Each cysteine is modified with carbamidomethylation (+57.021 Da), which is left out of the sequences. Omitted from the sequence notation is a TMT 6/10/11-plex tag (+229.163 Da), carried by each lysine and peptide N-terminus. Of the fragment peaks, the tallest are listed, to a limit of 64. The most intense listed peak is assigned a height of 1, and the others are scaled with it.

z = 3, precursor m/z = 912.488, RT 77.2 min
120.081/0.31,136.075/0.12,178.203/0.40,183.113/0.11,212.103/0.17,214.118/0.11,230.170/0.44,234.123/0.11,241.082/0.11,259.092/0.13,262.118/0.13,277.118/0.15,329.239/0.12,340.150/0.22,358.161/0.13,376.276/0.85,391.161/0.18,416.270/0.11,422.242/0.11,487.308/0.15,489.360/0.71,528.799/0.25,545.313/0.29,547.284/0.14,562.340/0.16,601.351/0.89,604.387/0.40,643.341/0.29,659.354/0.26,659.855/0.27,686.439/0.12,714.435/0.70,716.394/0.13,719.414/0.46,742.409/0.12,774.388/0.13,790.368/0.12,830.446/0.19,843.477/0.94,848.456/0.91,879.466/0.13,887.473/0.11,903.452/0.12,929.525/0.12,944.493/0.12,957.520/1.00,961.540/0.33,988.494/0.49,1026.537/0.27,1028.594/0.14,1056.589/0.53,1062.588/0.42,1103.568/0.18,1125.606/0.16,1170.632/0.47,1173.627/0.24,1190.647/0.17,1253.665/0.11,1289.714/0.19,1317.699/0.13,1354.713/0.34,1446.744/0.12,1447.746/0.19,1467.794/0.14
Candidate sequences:
1. VSANLENVNFEVQTIEDDLK - 99%
Molecular formula: C114[13C]8H197N27[15N]2O41; Calculated mass: 2734.4431 Da; Neutral mass: 2734.442 Da
Peak annotations: 120.081 = Imm-F; 214.118 = internal NV; 230.170 = tag ion; 234.123 = internal NF-CO; 262.118 = internal NF; 277.118 = internal FE; 329.239 = b1; 340.150 = internal IED-H2O; 358.161 = internal IED; 376.276 = y1; 391.161 = internal NFE; 416.270 = b2; 487.308 = b3; 489.360 = y2; 601.351 = b4; 604.387 = y3; 686.439 = a5; 714.435 = b5; 719.414 = y4; 830.446 = y5-H2O; 843.477 = b6; 848.456 = y5; 929.525 = a7; 957.520 = b7; 961.540 = y6; 1028.594 = a8; 1056.589 = b8; 1062.588 = y7; 1170.632 = b9; 1173.627 = y8-NH3; 1190.647 = y8; 1289.714 = y9; 1317.699 = b10; 1446.744 = b11; 1447.746 = b11 isotope

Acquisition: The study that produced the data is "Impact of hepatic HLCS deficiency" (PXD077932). Sample: Mus musculus. The sample: run type: fraction series; material: liver; genotype: Hlcs floxed; time: 24 h fasted; tmt mix: eGFP-injected control and iCre-injected Hlcs liver knockout; fraction: 13. Peptides were generated by digestion with trypsin. Instrument: Orbitrap Fusion Lumos (fragmentation by HCD).